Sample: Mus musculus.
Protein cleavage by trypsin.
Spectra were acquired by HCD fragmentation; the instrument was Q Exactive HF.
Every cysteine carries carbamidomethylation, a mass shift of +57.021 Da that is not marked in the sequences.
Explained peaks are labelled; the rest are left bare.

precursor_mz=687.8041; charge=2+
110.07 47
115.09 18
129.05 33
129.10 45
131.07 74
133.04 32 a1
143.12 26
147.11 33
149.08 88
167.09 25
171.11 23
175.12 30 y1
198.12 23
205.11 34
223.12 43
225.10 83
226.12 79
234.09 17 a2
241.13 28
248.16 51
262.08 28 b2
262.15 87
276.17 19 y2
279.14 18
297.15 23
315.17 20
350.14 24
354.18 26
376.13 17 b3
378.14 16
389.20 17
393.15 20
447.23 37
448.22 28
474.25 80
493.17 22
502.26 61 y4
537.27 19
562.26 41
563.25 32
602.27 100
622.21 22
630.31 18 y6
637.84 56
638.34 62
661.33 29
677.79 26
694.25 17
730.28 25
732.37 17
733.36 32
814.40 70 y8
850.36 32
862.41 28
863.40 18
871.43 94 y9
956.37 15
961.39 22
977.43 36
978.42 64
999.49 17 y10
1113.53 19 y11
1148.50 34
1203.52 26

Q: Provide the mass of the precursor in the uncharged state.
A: 1373.594 Da, found by subtracting 1.00728 from the m/z and multiplying the difference by 2.

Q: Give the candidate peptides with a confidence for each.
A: CTNQGPSGAPETR - 99%

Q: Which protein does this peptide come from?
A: Endosome-associated-trafficking regulator 1 (Entr1, A2AIW0), residues 82 to 94.